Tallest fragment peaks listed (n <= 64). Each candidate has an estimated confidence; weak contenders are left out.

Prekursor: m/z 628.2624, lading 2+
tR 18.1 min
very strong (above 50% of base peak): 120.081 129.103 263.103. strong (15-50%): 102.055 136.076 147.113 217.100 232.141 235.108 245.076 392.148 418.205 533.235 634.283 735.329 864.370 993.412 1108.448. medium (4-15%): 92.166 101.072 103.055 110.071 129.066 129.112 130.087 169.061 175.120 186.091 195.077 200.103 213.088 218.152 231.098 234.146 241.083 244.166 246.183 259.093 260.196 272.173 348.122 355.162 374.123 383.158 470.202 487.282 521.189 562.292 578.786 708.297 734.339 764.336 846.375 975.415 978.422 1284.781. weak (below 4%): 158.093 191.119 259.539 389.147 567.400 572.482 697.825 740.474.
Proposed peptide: FDEETTN[+0.9840]GEGR
Probability: 99%
Could also be: none found
PTMs: deamidation on N7
Elemental formula: C50H74N14O24
Monoisotopic mass: 1254.5000 Da
Precursor error: +8.1 ppm
Intensity explained: 61%
Bonds covered: 9 of 10
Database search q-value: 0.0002
Protein's organism: Mus musculus
Observed mass: 1254.510 Da
Fragment ions: immonium E (102.06), immonium F (120.08), y1-NH3 (158.09), y1 (175.12), ET-H2O internal (213.09), ET internal (231.10), y2 (232.14), a2 (235.11), EE-H2O internal (241.08), DE internal (245.08), EE internal (259.09), b2 (263.10), DEE internal (374.12), b3 (392.15), y4 (418.21), b4 (521.19), y5 (533.24), y6 (634.28), y7 (735.33), y8 (864.37), y9-H2O (975.42), y9 (993.41), y10 (1108.45)

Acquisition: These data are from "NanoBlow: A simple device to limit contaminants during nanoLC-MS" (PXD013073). Sample organism: Mus musculus. Recorded for this sample: material: brain tryptic digest; dose: 100 ng peptide injected. Cleaved with trypsin. How were the spectra acquired? On Q Exactive, using HCD.